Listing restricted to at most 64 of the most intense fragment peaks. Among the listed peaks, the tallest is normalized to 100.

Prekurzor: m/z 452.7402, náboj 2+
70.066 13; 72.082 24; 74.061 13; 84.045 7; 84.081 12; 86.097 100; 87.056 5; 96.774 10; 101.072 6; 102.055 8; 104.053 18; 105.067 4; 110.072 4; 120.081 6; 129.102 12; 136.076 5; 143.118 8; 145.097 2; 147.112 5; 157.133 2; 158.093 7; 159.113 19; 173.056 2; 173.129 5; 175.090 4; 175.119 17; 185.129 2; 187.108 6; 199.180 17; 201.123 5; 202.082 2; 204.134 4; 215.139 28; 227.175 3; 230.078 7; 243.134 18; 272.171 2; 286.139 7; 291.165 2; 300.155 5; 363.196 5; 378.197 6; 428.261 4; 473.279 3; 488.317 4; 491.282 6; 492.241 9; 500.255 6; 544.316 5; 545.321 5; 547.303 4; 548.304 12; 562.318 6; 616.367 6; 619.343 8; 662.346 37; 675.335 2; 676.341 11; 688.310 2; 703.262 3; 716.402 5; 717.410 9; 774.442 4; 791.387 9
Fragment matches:
mz,ion
175.119,y(1) +R
363.196,y(3) +ST
492.241,y(4) +E
662.346,y(6) +GI
791.387,y(7) +E
243.134,b(2) +LE
300.155,b(3) +G
158.093,y(1)-NH3
215.139,a(2)
74.061,imm T
84.045,imm E-H2O
86.097,imm L/I
102.055,imm E
Proposed peptides: {"LEGIESTR": 0.99}
PTMs: none; Theoretical neutral mass: 903.4662 Da; Precursor error: -0.3 ppm; Matched intensity: 44%; Cleavages seen: 6 of 7; Observed mass: 903.466 Da

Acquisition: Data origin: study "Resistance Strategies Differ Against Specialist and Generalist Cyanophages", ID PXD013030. Recorded for this sample: organism: Synechococcus; treatment: cyanophage infection. Proteins were digested with trypsin. These are HCD spectra acquired on Q Exactive.